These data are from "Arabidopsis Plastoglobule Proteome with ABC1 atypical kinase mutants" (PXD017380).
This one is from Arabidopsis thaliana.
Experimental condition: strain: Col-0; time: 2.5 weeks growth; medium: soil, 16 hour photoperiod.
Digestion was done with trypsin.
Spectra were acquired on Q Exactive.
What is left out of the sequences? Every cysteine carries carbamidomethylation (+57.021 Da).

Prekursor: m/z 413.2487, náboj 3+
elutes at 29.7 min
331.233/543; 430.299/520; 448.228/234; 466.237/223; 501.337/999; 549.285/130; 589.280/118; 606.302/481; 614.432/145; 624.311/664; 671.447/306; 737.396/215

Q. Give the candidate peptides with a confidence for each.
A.
- NHTITGLAVALK, high, 99%

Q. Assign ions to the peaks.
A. 331.233 -> y3; 430.299 -> y4; 448.228 -> b4-H2O; 466.237 -> b4; 501.337 -> y5; 549.285 -> b5-H2O; 606.302 -> b6-H2O; 614.432 -> y6; 624.311 -> b6; 671.447 -> y7; 737.396 -> b7

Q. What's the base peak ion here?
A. Identity of m/z 501.337: y5 - the last 5 residues (AVALK), charge 1+.

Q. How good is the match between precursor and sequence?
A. The expected m/z is 413.2470, making the error +4.2 ppm.